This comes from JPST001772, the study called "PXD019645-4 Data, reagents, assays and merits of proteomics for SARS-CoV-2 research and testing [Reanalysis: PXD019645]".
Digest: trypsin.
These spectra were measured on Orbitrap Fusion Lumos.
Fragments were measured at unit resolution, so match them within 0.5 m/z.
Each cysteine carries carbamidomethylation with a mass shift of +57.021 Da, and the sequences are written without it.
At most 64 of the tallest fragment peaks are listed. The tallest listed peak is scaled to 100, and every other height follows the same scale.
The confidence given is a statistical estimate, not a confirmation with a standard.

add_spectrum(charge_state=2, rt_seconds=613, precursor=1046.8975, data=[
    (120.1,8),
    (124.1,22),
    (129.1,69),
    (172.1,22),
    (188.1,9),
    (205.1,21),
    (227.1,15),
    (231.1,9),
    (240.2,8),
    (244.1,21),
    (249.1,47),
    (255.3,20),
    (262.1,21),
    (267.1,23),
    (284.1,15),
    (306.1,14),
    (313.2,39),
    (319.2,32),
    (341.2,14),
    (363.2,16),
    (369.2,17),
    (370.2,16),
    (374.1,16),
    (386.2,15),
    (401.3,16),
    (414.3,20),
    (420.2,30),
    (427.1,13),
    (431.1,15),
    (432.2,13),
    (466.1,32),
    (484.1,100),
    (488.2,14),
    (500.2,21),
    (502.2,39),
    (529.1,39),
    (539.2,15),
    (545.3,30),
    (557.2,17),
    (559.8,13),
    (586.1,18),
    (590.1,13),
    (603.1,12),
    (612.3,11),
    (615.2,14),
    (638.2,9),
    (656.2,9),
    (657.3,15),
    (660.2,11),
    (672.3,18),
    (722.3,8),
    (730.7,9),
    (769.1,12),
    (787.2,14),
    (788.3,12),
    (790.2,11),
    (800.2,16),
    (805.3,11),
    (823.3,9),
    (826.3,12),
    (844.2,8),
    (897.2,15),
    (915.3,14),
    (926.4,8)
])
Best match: EEKDPGMGAM(ox)GGMGGGMGGGM(ox)F (uncertain, 60%); else EEKDPGMGAMGGM(ox)GGGMGGGM(ox)F (outside chance, 35%)
Neutral mass: 2091.780 Da
Peak labels (top candidate): 120.1 = immonium F | 231.1 = a2 | 313.2 = y2 | 369.2 = b3-18 | 427.1 = y4 | 466.1 = y5-18 | 484.1 = y5 | 502.2 = b4 | 615.2 = y6 | 638.2 = b6-18 | 656.2 = b6 | 672.3 = y7 | 787.2 = b7 | 826.3 = b8-18 | 844.2 = b8 | 915.3 = b9